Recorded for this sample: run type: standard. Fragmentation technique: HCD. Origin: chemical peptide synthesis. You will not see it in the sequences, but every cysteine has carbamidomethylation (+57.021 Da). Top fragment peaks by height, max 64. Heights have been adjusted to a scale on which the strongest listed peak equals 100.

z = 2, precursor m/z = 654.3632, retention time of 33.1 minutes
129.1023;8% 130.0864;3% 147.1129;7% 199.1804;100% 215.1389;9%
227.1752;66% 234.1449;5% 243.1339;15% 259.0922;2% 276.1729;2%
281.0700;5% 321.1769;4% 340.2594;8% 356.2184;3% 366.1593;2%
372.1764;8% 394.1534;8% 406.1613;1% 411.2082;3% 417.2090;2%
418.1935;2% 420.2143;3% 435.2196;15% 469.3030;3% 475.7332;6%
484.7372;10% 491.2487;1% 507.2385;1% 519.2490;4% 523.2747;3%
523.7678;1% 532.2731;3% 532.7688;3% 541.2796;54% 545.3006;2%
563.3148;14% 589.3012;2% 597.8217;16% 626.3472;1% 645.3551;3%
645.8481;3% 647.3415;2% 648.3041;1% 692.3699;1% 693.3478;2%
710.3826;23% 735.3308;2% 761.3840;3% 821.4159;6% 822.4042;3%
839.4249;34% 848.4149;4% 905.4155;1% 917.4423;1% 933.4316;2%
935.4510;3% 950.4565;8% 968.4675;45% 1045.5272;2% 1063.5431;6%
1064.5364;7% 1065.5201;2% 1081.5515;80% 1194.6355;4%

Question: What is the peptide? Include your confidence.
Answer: LILEEFKNSSK
Est. probability: 0.99

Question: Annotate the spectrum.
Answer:
- y1, 147.1129
- y2, 234.1449
- y3, 321.1769
- y4, 435.2196
- y5, 563.3148
- y6, 710.3826
- y7, 839.4249
- y7++, 420.2143
- y8, 968.4675
- y8++, 484.7372
- y9, 1081.5515
- y9++, 541.2796
- y10, 1194.6355
- y10++, 597.8217
- b2, 227.1752
- b3, 340.2594
- b4, 469.3030
- y1-H2O, 129.1023
- y1-NH3, 130.0864
- y4-H2O, 417.2090
- y4-NH3, 418.1935
- y5-H2O, 545.3006
- y6-H2O, 692.3699
- y7-H2O, 821.4159
- y7-NH3, 822.4042
- y7-H2O++, 411.2082
- y8-H2O, 950.4565
- y8-H2O++, 475.7332
- y9-H2O, 1063.5431
- y9-H2O++, 532.2731
- y9-NH3++, 532.7688
- a2, 199.1804
- p-H2O++, 645.3551
- p-NH3++, 645.8481
- LE-CO internal, 215.1389
- LE internal, 243.1339
- EE internal, 259.0922
- FK internal, 276.1729
- ILE internal, 356.2184
- LEE internal, 372.1764
- EEF internal, 406.1613

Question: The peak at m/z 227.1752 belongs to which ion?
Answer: That's b2 at m/z 227.1752, in other words the first 2 residues (LI), charge 1+.

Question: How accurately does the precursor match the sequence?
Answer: With a calculated m/z of 654.3639, the error comes to -1.1 ppm.

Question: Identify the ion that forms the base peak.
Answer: mz=199.1804; ion=a2; description=the first 2 residues (LI), charge 1+, minus CO

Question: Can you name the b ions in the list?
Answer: b2, b3 and b4.